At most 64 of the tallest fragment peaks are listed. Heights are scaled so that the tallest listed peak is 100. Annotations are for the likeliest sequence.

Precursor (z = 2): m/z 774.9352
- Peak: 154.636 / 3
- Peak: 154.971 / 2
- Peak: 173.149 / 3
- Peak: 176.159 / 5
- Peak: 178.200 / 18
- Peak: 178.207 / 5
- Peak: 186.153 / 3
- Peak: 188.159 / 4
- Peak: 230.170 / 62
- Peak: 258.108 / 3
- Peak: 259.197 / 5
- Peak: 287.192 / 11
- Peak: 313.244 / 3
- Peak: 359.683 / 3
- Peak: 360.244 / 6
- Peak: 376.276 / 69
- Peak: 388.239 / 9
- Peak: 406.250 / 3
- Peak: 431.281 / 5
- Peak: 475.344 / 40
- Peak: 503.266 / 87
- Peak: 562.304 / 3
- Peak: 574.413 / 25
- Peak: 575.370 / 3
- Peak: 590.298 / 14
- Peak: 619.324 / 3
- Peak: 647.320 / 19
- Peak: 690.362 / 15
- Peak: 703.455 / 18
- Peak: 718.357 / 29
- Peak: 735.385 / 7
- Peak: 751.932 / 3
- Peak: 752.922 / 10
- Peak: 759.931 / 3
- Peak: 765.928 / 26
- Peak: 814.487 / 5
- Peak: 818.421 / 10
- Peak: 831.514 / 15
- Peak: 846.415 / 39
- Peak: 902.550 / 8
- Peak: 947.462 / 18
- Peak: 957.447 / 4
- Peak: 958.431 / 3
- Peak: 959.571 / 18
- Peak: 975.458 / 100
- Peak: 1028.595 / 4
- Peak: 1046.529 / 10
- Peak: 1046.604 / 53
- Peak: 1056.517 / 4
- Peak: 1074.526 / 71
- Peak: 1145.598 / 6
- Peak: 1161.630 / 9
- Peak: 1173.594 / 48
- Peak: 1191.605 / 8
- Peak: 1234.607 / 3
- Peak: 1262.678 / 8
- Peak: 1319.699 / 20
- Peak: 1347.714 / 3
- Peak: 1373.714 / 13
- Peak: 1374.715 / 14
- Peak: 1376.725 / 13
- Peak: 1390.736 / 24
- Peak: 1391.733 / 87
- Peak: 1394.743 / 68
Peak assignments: 376.276 y1 +K[TMT6plex], 475.344 y2 +V, 574.413 y3 +V, 703.455 y4 +E, 831.514 y5 +Q, 902.550 y6 +A, 959.571 y7 +G, 1046.604 y8 +S, 1161.630 y9 +D, 1262.678 y10 +T, 287.192 b1 +[TMT6plex]-G, 388.239 b2 +T, 503.266 b3 +D, 590.298 b4 +S, 647.320 b5 +G, 718.357 b6 +A, 846.415 b7 +Q, 975.458 b8 +E, 1074.526 b9 +V, 1173.594 b10 +V, 814.487 y5-NH3, 1028.595 y8-H2O, 957.447 b8-H2O, 958.431 b8-NH3, 1056.517 b9-H2O, 259.197 a1, 360.244 a2, 562.304 a4, 619.324 a5, 690.362 a6, 818.421 a7, 947.462 a8, 1046.529 a9, 1145.598 a10, 765.928 prec-H2O(2+), 258.108 internal-QE, 230.170 tag ion
First choice: [TMT6plex]-GTDSGAQEVVK[TMT6plex]
Reliability: high, 99%
Calculated mass: 1547.8561 Da | Precursor error: -0.2 ppm | Matched intensity: 72% | Cleavages seen: 10 of 10 | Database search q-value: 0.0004 | From protein: Brefeldin A-inhibited guanine nucleotide-exchange protein 2 (Arfgef2, A2A5R2) | Position in protein: 287-297 | Measured neutral mass: 1547.856 Da | Order not fixed by the main ion series: none

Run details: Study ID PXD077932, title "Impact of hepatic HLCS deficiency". The sample derives from Mus musculus. The sample: run type: fraction series; material: liver; genotype: Hlcs floxed; time: 24 h fasted; tmt mix: eGFP-injected control and iCre-injected Hlcs liver knockout; fraction: 20. Proteins were digested with trypsin. Measured on Orbitrap Fusion Lumos (HCD).